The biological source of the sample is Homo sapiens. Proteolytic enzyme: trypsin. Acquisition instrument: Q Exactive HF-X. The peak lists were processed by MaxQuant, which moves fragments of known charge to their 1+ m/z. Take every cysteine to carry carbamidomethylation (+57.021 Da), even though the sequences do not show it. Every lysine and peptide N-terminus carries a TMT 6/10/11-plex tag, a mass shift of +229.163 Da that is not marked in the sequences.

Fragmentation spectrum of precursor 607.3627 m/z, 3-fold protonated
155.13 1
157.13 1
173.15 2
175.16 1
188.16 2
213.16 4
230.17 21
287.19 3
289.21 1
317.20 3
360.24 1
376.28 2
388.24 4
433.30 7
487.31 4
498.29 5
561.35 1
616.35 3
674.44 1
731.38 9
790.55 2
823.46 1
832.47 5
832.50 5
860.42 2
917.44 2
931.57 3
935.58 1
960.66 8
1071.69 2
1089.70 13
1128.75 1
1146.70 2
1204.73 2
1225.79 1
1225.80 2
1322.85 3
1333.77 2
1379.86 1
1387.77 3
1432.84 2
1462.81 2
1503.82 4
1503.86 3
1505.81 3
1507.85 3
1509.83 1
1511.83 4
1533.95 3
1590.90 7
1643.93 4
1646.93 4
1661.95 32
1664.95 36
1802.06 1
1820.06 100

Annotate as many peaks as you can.
376.28 y1 +K, 433.30 y2 +G, 790.55 y3 +K, 960.66 y5 +GL, 1089.70 y6 +E, 1204.73 y7 +D, 1333.77 y8 +E, 1432.84 y9 +V, 1503.86 y10 +A, 317.20 b1 +S, 388.24 b2 +A, 487.31 b3 +V, 616.35 b4 +E, 731.38 b5 +D, 860.42 b6 +E, 917.44 b7 +G, 1387.77 b9 +LK, 1071.69 y6-18, 289.21 a1, 360.24 a2, 1820.06 prec, 230.17 cleaved tag

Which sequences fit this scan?
- SAVEDEGLKGK (0.99)

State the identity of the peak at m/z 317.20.
That's b1 at m/z 317.20, in other words the first residue (S), charge 1+.

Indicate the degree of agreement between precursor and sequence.
theoretical_mz=607.3626; error=+0.2 ppm.

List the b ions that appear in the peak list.
b1, b2, b3, b4, b5, b6, b7 and b9.